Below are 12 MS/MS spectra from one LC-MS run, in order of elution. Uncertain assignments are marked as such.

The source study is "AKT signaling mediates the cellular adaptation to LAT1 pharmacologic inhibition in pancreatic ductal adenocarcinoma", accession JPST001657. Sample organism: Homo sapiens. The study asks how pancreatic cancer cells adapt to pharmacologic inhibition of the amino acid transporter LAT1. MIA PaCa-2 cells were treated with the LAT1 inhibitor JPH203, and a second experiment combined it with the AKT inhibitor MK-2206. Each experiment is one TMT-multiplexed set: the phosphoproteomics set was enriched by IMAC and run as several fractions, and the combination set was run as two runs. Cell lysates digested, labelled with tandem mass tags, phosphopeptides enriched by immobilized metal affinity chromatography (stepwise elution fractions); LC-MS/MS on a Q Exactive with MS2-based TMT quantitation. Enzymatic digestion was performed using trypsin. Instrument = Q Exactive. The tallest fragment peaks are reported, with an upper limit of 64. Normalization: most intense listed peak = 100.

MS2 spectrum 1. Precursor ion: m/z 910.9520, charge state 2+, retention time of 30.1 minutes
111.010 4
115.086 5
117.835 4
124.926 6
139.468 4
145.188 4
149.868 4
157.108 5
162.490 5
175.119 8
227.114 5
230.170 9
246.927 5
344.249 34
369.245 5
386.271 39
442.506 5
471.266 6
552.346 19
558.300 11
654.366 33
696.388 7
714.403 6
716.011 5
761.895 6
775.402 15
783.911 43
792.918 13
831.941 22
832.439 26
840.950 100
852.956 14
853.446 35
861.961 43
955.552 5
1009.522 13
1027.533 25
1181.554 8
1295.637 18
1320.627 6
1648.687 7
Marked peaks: 175.119: y1 +R; 471.266: y5; 386.271: b1 +[TMT6plex]-R; 1027.533: b8; 157.108: y1-H2O; 696.388: y7-H3PO4; 552.346: b3-H2O; 1009.522: b8-H2O; 861.961: precursor-H3PO4 2+; 230.170: tag ion
Assignment: [TMT6plex]-RPSPTSGDS[Phospho]RPAAGR, probability 0.70; or [TMT6plex]-RPS[Phospho]PTSGDSRPAAGR, probability 0.10
Source protein: RNA exonuclease 1 homolog (REXO1, Q8N1G1)

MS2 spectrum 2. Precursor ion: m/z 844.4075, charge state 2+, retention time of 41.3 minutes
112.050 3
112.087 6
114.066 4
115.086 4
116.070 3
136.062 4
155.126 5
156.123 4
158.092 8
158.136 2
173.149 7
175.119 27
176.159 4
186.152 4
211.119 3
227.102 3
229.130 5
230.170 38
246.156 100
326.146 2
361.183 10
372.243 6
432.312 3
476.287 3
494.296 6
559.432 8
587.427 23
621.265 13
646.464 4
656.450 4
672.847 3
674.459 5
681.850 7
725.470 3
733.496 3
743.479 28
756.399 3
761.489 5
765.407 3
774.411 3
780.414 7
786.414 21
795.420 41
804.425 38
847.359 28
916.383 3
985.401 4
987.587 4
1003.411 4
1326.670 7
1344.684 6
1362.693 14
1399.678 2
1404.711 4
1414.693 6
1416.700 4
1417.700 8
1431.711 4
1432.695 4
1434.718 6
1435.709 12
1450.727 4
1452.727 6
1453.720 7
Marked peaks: 175.119: y1 +R; 246.156: y2 +A; 361.183: y3 +D; 621.265: y5 +ME; 847.359: y7 +PE; 587.427: b1 +[TMT6plex]-K[TMT6plex]; 674.459: b2 +S; 158.092: y1-NH3; 229.130: y2-NH3; 916.383: y8-H3PO4; 1003.411: y9-H3PO4; 656.450: b2-H2O; 743.479: b3-H3PO4; 1344.684: b8-H3PO4; 672.847: b8-H3PO4 2+; 559.432: a1; 646.464: a2; 795.420: precursor-H3PO4 2+; 227.102: internal PE; 112.087: Imm-R-NH3; 230.170: tag ion
Assignment: [TMT6plex]-K[TMT6plex]SS[Phospho]PEMEDAR, probability 0.99
Mods: a TMT 6/10/11-plex tag on the N-terminus, a TMT 6/10/11-plex tag on K1 and phosphorylation on S3; Chemical formula: C61[13C]8H117N16[15N]2O26PS; Error: -2.9 ppm; Intensity explained: 59%; Source protein: Msx2-interacting protein (SPEN, Q96T58); Order not shown by the fragments: P4-E5, M6-E7

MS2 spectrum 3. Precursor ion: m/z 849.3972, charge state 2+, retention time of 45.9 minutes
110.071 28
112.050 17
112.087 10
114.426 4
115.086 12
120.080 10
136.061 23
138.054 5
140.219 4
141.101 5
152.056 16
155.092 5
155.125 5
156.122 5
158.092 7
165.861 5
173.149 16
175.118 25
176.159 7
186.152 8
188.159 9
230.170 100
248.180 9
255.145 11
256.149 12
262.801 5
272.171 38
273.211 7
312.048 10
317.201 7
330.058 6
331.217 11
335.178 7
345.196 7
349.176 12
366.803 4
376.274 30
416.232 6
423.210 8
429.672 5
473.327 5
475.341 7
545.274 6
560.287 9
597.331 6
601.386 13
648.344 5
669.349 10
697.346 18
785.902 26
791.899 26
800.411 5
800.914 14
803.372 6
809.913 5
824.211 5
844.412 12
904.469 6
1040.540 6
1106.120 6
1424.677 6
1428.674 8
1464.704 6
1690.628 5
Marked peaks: 175.118: y1 +R; 272.171: y2 +P; 416.232: b2 +[TMT6plex]-EG; 560.287: b4 +GS; 697.346: b5 +H; 844.412: b6 +F; 158.092: y1-NH3; 255.145: y2-NH3; 331.217: a1; 669.349: a5; 800.411: precursor-H3PO4 2+; 110.071: Imm-H; 112.087: Imm-R-NH3; 120.080: Imm-F; 230.170: tag ion
Assignment: [TMT6plex]-EGGSHFINTSS[Phospho]PR, probability 0.85; or [TMT6plex]-EGGSHFINT[Phospho]SSPR, probability 0.05; or [TMT6plex]-EGGSHFINTS[Phospho]SPR, probability 0.05
Mods: a TMT 6/10/11-plex tag on the N-terminus and phosphorylation on S11; Chemical formula: C66[13C]4H110N20[15N]O26P; Error: +1.5 ppm; Intensity explained: 40%; Source protein: F-box-like/WD repeat-containing protein TBL1X (TBL1X, O60907); Order not shown by the fragments: E1-G2, G3-S4, I7-S11

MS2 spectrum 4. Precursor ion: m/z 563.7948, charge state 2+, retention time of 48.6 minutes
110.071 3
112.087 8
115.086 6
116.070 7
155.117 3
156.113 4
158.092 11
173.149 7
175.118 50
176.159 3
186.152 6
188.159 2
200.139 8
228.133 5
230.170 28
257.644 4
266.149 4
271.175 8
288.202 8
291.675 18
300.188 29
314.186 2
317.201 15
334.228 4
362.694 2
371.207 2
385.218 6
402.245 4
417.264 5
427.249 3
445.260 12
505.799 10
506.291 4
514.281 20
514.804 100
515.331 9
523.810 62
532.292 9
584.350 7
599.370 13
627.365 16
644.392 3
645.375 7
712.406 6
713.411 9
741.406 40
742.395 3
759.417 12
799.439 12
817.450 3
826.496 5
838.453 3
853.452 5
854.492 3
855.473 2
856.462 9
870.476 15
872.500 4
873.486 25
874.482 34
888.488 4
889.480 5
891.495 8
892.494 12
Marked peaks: 175.118: y1 +R; 288.202: y2 +I; 402.245: y3 +N; 515.331: y4 +L; 317.201: b1 +[TMT6plex]-S; 445.260: b2 +Q; 158.092: y1-NH3; 271.175: y2-NH3; 385.218: y3-NH3; 584.350: y5-H3PO4; 712.406: y6-H3PO4; 427.249: b2-H2O; 514.281: b3-H3PO4; 627.365: b4-H3PO4; 741.406: b5-H3PO4; 854.492: b6-H3PO4; 417.264: a2; 514.804: precursor-H3PO4 2+; 200.139: internal LN-CO; 228.133: internal LN; 112.087: Imm-R-NH3; 230.170: tag ion
Assignment: [TMT6plex]-SQS[Phospho]LNIR, probability 0.99
Mods: a TMT 6/10/11-plex tag on the N-terminus and phosphorylation on S3; Chemical formula: C41[13C]4H81N13[15N]O17P; Error: +0.4 ppm; Intensity explained: 49%; Source protein: Phosphatidylinositol 4-phosphate 3-kinase C2 domain-containing subunit alpha (PIK3C2A, O00443); Order not shown by the fragments: none

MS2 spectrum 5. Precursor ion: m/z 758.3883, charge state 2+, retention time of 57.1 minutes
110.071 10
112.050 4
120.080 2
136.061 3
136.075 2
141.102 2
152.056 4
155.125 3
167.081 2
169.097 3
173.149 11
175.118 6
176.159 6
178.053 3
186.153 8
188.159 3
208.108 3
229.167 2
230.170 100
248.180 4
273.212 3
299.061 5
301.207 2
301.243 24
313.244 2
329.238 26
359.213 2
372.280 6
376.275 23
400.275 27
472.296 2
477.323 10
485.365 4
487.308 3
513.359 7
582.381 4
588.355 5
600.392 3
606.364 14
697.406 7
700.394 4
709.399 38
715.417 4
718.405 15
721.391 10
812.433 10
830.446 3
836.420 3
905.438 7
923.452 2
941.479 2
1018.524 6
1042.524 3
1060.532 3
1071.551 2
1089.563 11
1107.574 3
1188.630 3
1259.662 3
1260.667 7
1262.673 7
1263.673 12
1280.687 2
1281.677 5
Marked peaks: 376.275: y1 +K[TMT6plex]; 477.323: y2 +T; 606.364: y3 +E; 721.391: y4 +D; 836.420: y5 +D; 329.238: b1 +[TMT6plex]-V; 400.275: b2 +A; 513.359: b3 +L; 588.355: y3-H2O; 905.438: y6-H3PO4; 1018.524: y7-H3PO4; 1089.563: y8-H3PO4; 582.381: b4-H3PO4; 697.406: b5-H3PO4; 812.433: b6-H3PO4; 941.479: b7-H3PO4; 1042.524: b8-H3PO4; 301.243: a1; 372.280: a2; 485.365: a3; 709.399: precursor-H3PO4 2+; 230.170: tag ion
Assignment: [TMT6plex]-VALS[Phospho]DDETK[TMT6plex], probability 0.99
Mods: a TMT 6/10/11-plex tag on the N-terminus, phosphorylation on S4 and a TMT 6/10/11-plex tag on K9; Chemical formula: C56[13C]8H109N12[15N]2O25P; Error: -1.0 ppm; Intensity explained: 66%; Source protein: DNA polymerase delta subunit 3 (POLD3, Q15054); Order not shown by the fragments: none

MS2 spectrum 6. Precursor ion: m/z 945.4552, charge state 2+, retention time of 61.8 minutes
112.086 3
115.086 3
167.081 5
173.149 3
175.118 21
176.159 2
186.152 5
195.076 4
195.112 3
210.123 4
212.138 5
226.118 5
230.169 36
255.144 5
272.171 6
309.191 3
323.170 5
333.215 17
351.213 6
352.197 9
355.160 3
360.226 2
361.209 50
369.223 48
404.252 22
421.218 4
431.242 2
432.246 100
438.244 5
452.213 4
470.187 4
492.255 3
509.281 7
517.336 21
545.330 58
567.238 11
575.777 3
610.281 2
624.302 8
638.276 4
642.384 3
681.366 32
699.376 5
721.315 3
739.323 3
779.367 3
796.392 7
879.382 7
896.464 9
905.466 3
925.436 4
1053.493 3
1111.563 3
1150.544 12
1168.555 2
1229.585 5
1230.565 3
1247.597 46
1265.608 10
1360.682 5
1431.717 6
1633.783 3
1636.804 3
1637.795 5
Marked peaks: 175.118: y1 +R; 272.171: y2 +P; 369.223: y3 +P; 361.209: b1 +[TMT6plex]-M; 432.246: b2 +A; 545.330: b3 +L; 642.384: b4 +P; 1111.563: b8; 255.144: y2-NH3; 351.213: y3-H2O; 352.197: y3-NH3; 438.244: y4-H3PO4; 509.281: y5-H3PO4; 681.366: y7-H3PO4; 796.392: y8-H3PO4; 925.436: y9-H3PO4; 1053.493: y10-H3PO4; 567.238: y10-H2O 2+; 1150.544: y11-H3PO4; 575.777: y11-H3PO4 2+; 1247.597: y12-H3PO4; 624.302: y12-H3PO4 2+; 1360.682: y13-H3PO4; 721.315: y13-NH3 2+; 1431.717: y14-H3PO4; 333.215: a1; 404.252: a2; 517.336: a3; 896.464: precursor-H3PO4 2+; 195.112: internal PP; 226.118: internal PQ; 323.170: internal PPQ; 355.160: internal PQE; 452.213: internal PPQE; 470.187: internal PQED; 638.276: internal PPQEDA; 112.086: Imm-R-NH3; 230.169: tag ion
Assignment: [TMT6plex]-MALPPQEDATAS[Phospho]PPR, probability 0.95; or [TMT6plex]-MALPPQEDAT[Phospho]ASPPR, probability 0.05
Mods: a TMT 6/10/11-plex tag on the N-terminus and phosphorylation on S12; Chemical formula: C75[13C]4H130N20[15N]O28PS; Error: +0.1 ppm; Intensity explained: 85%; Source protein: Serine/arginine repetitive matrix protein 2 (SRRM2, Q9UQ35); Order not shown by the fragments: P5-D8, A9-S12

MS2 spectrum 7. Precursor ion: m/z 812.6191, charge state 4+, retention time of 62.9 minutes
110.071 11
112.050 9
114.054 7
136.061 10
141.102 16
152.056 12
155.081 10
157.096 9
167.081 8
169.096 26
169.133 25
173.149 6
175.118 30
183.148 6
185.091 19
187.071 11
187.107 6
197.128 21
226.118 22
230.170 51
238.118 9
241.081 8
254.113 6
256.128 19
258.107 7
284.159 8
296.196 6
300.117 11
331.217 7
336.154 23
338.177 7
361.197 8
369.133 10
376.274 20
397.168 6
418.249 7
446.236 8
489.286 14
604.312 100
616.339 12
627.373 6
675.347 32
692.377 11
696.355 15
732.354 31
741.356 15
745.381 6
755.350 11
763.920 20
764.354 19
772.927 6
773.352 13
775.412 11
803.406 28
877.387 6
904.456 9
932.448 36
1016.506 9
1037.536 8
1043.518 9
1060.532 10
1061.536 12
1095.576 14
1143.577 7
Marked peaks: 175.118: y1 +R; 361.197: y2 +W; 696.355: y5 +PHT; 331.217: b1 +[TMT6plex]-T; 418.249: b2 +S; 489.286: b3 +A; 604.312: b4 +D; 675.347: b5 +A; 803.406: b6 +Q; 932.448: b7 +E; 1060.532: y9-H3PO4; 775.412: a6; 904.456: a7; 238.118: internal PAS-H2O; 256.128: internal PAS; 258.107: internal ADA; 284.159: internal SPV; 296.196: internal PVV; 110.071: Imm-H; 230.170: tag ion; 1061.536: y9-H3PO4 M+1
Assignment: [TMT6plex]-TSADAQEPASPVVSPQQS[Phospho]PPTS[Phospho]PHTWR, probability 0.35; or [TMT6plex]-TSADAQEPAS[Phospho]PVVSPQQSPPTS[Phospho]PHTWR, probability 0.10; or [TMT6plex]-TSADAQEPASPVVS[Phospho]PQQSPPTS[Phospho]PHTWR, probability 0.10; or [TMT6plex]-TSADAQEPAS[Phospho]PVVS[Phospho]PQQSPPTSPHTWR, probability 0.10

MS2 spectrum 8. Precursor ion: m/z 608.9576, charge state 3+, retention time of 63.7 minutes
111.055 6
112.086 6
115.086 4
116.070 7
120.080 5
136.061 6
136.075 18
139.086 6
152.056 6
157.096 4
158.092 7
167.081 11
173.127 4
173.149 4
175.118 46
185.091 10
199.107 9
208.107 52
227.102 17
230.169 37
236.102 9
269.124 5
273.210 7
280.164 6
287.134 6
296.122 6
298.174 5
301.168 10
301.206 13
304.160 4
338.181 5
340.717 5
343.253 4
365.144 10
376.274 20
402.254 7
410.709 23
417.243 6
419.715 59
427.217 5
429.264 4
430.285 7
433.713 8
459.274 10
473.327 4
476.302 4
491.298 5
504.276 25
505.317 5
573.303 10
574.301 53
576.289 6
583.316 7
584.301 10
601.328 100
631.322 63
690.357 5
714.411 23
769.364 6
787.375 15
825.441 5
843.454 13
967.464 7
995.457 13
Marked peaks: 175.118: y1 +R; 304.160: y2 +E; 417.243: y3 +L; 504.276: y4 +S; 601.328: y5 +P; 301.168: y5 2+; 714.411: y6 +L; 843.454: y7 +E; 301.206: b1 +[TMT6plex]-A; 402.254: b2 +T; 459.274: b3 +G; 574.301: b4 +D; 631.322: b5 +G; 158.092: y1-NH3; 287.134: y2-NH3; 583.316: y5-H2O; 584.301: y5-NH3; 825.441: y7-H2O; 787.375: b7-H3PO4; 273.210: a1; 157.096: internal PS-CO; 167.081: internal PS-H2O; 185.091: internal PS; 199.107: internal PE-CO; 227.102: internal PE; 280.164: internal LPS-H2O; 298.174: internal LPS; 427.217: internal ELPS; 112.086: Imm-R-NH3; 230.169: tag ion
Assignment: [TMT6plex]-ATGDGSS[Phospho]PELPSLER, probability 0.85; or [TMT6plex]-ATGDGS[Phospho]SPELPSLER, probability 0.15
Mods: a TMT 6/10/11-plex tag on the N-terminus and phosphorylation on S7; Chemical formula: C70[13C]4H123N19[15N]O31P; Error: +0.2 ppm; Intensity explained: 61%; Source protein: Zinc finger protein 106 (ZNF106, Q9H2Y7); Order not shown by the fragments: S6-P8

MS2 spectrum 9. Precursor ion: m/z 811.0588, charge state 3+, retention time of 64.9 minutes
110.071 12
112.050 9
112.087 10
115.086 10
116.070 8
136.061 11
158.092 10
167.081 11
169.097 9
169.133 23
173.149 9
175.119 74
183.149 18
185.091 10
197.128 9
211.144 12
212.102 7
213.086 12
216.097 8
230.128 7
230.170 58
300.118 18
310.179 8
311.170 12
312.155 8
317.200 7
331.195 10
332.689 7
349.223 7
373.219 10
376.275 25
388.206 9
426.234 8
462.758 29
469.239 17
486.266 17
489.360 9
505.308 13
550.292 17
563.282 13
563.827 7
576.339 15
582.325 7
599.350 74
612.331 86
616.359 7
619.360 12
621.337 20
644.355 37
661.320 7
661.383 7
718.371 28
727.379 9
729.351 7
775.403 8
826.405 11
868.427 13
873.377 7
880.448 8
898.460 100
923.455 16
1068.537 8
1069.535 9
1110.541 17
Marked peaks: 175.119: y1 +R; 486.266: y4 +PVD; 599.350: y5 +L; 898.460: y8 +PSD; 1110.541: y10 +PD; 317.200: b1 +[TMT6plex]-S; 661.383: b4 +STR; 331.195: b4 2+; 661.320: b10 2+; 158.092: y1-NH3; 469.239: y4-NH3; 582.325: y5-NH3; 880.448: y8-H2O; 644.355: b4-NH3; 462.758: b7-H3PO4 2+; 612.331: b10-H3PO4 2+; 718.371: b12-H3PO4 2+; 167.081: internal PS-H2O; 169.133: internal PV-CO; 183.149: internal LP-CO; 185.091: internal PS; 197.128: internal PV; 211.144: internal LP; 213.086: internal DP; 300.118: internal DPS; 312.155: internal PVD; 112.087: Imm-R-NH3; 230.170: tag ion
Assignment: [TMT6plex]-SSTRPPS[Phospho]IADPDPSDLPVDR, probability 0.90
Mods: a TMT 6/10/11-plex tag on the N-terminus and phosphorylation on S7; Chemical formula: C97[13C]4H165N27[15N]O39P; Error: -3.5 ppm; Intensity explained: 66%; Source protein: WW domain binding protein 1-like (WBP1L, Q9NX94); Order not shown by the fragments: S2-R4, P5-D10, P11-D12, P13-D15, P17-D19

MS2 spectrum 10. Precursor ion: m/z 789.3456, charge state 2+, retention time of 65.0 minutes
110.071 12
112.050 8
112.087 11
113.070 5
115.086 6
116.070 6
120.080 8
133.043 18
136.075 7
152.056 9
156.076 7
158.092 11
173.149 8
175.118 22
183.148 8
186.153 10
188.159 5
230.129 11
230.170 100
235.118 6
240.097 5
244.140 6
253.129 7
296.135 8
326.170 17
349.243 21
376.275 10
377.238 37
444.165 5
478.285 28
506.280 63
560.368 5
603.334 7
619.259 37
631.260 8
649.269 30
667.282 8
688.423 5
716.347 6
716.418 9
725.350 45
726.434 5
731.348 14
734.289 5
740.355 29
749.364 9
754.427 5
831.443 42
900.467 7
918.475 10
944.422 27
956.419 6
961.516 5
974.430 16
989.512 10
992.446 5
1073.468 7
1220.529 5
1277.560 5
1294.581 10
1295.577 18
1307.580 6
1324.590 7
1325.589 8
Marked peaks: 175.118: y1 +R; 377.238: b1 +[TMT6plex]-F; 506.280: b2 +E; 603.334: b3 +P; 716.418: b4 +L; 831.443: b5 +D; 918.475: b6 +S; 989.512: b7 +A; 158.092: y1-NH3; 244.140: y2-H3PO4; 649.269: y6-H3PO4; 974.430: y9-H3PO4; 900.467: b6-H2O; 349.243: a1; 478.285: a2; 688.423: a4; 961.516: a7; 740.355: precursor-H3PO4 2+; 326.170: internal PLD; 112.087: Imm-R-NH3; 120.080: Imm-F; 133.043: Imm-C(cam); 230.170: tag ion
Assignment: [TMT6plex]-FEPLDSAC[Carbamidomethyl]SS[Phospho]R, probability 0.90; or [TMT6plex]-FEPLDSAC[Carbamidomethyl]S[Phospho]SR, probability 0.10
Mods: a TMT 6/10/11-plex tag on the N-terminus, carbamidomethylation on C8 and phosphorylation on S10; Chemical formula: C60[13C]4H102N16[15N]O25PS; Error: -1.8 ppm; Intensity explained: 57%; Source protein: BLOC-2 complex member HPS5 (HPS5, Q9UPZ3); Order not shown by the fragments: C8-S10

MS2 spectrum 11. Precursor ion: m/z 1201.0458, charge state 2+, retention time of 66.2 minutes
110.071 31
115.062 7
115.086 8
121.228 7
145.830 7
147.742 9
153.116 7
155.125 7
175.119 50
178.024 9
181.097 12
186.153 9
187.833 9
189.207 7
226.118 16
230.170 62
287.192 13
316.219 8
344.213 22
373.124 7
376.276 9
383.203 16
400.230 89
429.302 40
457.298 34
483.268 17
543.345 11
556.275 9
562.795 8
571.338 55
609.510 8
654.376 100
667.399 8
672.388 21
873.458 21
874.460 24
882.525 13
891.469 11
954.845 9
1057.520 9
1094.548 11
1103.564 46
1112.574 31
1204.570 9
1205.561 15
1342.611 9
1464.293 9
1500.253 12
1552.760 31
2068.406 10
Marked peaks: 175.119: y1 +R; 400.230: y3 +PQ; 287.192: b1 +[TMT6plex]-G; 344.213: b2 +G; 457.298: b3 +L; 571.338: b4 +N; 672.388: b5 +T; 882.525: b7 +PL; 383.203: y3-NH3; 483.268: y4-H3PO4; 873.458: y8-H3PO4; 654.376: b5-H2O; 316.219: a2; 429.302: a3; 543.345: a4; 226.118: internal PQ; 110.071: Imm-H; 230.170: tag ion; 874.460: y8-H3PO4 M+1
Assignment: [TMT6plex]-GGLNTPLHES[Phospho]DFSGVT[Phospho]PQR, probability 0.98
Mods: a TMT 6/10/11-plex tag on the N-terminus, phosphorylation on S10 and phosphorylation on T16; Chemical formula: C94[13C]4H156N27[15N]O38P2; Error: +2.3 ppm; Intensity explained: 64%; Source protein: Cell division cycle 5-like protein (CDC5L, Q99459); Order not shown by the fragments: P6-L7, H8-T16, P17-Q18

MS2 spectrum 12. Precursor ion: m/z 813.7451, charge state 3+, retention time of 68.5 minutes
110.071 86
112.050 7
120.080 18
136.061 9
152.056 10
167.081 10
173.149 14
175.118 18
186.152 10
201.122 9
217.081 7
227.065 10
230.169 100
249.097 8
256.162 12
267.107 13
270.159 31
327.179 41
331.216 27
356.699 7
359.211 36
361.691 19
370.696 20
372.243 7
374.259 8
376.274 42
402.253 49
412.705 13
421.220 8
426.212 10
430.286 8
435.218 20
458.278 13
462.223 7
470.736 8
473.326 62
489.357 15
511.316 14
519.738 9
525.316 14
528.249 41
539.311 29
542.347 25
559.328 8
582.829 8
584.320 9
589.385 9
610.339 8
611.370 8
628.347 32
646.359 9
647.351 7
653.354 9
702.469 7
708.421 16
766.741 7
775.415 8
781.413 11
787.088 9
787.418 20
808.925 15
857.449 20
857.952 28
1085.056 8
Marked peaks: 376.274: y1 +K[TMT6plex]; 489.357: y2 +L; 525.316: y6 2+; 582.829: y7 2+ +D; 647.351: y8 2+ +E; 808.925: y11 2+ +PPE; 857.449: y12 2+ +P; 359.211: b1 +[TMT6plex]-E; 458.278: b2 +V; 559.328: b3 +T; 628.347: b4-H3PO4; 331.216: a1; 430.286: a2; 120.080: Imm-F; 230.169: tag ion; 857.952: y12 2+ M+1
Assignment: [TMT6plex]-EVTS[Phospho]PPPEEDRFQELK[TMT6plex], probability 0.98
Mods: a TMT 6/10/11-plex tag on the N-terminus, phosphorylation on S4 and a TMT 6/10/11-plex tag on K16; Chemical formula: C99[13C]8H170N23[15N]2O37P; Error: -0.1 ppm; Intensity explained: 33%; Source protein: BLOC-2 complex member HPS5 (HPS5, Q9UPZ3); Order not shown by the fragments: P6-E8, R11-E14